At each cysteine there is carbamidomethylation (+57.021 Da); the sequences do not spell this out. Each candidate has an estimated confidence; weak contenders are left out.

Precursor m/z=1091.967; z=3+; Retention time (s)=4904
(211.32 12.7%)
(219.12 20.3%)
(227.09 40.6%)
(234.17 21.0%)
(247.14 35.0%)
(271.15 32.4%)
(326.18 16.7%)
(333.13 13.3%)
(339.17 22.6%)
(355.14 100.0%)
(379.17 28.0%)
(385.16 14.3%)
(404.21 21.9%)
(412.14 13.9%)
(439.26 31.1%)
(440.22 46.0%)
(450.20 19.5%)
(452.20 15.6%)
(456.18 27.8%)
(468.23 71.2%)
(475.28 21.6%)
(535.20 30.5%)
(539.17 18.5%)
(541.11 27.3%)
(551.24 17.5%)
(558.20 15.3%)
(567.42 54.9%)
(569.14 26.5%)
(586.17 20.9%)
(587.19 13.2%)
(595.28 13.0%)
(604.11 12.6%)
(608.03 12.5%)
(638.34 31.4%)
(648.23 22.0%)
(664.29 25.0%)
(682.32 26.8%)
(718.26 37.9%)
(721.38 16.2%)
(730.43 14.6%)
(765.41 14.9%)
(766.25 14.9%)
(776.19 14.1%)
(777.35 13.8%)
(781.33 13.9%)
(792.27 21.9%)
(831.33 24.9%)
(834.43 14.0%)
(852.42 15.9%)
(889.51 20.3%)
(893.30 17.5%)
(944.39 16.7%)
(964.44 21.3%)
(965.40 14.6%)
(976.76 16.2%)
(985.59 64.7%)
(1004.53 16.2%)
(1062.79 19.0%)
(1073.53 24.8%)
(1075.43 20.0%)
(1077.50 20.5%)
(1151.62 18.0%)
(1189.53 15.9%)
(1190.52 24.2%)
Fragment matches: 567.42 [y5+]; 730.43 [y6+]; 893.30 [y7+]; 964.44 [y8+]; 1077.50 [y9+]; 1190.52 [y10+]; 638.34 [y17+++]; 247.14 [b2+]; 586.17 [b5+]; 1151.62 [b11+]; 439.26 [b4-H2O+]; 781.33 [b7-H2O+]; 219.12 [a2+]; 965.40 [y8+ isotope]
Top hit: FVLPEVNPALAPLVSVVPLQLIAYYAALHR
Match probability: 90%
Other possibilities: none found
PTMs: none | Theoretical neutral mass: 3272.8689 Da | Explained intensity: 22% | Bond coverage: 10 of 29 | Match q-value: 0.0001 | From protein: Glutamine--fructose-6-phosphate aminotransferase [isomerizing] (glmS, P0CI73) | Organism: Bacillus subtilis | Observed mass: 3272.879 Da

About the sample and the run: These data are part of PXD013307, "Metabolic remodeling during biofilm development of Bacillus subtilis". The specimen is from Bacillus subtilis subsp. subtilis NCIB 3610 = ATCC 6051 = DSM 10. Protease for the digest: trypsin. Fragmentation was done with HCD. Fragment masses are of low resolution, good to about 0.5 m/z.